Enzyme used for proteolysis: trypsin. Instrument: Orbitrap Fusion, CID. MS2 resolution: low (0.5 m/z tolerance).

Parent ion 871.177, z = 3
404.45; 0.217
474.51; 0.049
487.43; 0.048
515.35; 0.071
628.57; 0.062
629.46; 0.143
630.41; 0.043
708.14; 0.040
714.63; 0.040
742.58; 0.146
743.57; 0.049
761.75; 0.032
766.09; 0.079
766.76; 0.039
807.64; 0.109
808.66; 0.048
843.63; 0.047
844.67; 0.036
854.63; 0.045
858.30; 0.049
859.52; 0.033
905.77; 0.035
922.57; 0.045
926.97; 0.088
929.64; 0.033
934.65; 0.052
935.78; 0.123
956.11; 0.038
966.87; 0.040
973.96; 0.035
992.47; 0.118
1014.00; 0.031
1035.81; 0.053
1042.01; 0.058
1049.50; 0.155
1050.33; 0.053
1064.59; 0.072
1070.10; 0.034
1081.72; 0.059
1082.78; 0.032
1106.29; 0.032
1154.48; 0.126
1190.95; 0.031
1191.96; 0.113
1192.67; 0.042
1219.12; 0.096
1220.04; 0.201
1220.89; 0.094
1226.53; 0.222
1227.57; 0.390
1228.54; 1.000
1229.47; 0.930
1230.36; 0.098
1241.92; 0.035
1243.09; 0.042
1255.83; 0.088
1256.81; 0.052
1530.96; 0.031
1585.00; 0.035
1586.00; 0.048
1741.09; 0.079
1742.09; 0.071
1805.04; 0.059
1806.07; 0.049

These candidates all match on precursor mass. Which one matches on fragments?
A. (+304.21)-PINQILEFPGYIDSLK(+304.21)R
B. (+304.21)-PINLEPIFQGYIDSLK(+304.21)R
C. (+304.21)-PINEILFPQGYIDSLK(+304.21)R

Best fit: B
Totals of matched b and y ions: 13 for A, 19 for B and 14 for C.

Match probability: 0.99
Fragment annotation: 404.45 = y4^2 | 487.43 = a2 | 515.35 = b2 | 628.57 = y8^2 | 629.46 = b3 | 630.41 = b3 M+1 | 742.58 = b4 | 743.57 = b4 M+1 | 766.09 = y10^2 | 807.64 = y4 | 808.66 = y4 M+1 | 843.63 = a5 | 854.63 = b5-17 | 922.57 = y5 | 926.97 = y13-18^2 or y13-17^2 | 935.78 = y13^2 | 992.47 = y14^2 | 1035.81 = y6 | 1049.50 = y15^2 | 1081.72 = b7 | 1082.78 = b7 M+1 | 1219.12 = b16^2 | 1255.83 = y8 | 1256.81 = y8 M+1 | 1530.96 = y10 | 1741.09 = y12 | 1742.09 = y12 M+1 | 1805.04 = b13 | 1806.07 = b13 M+1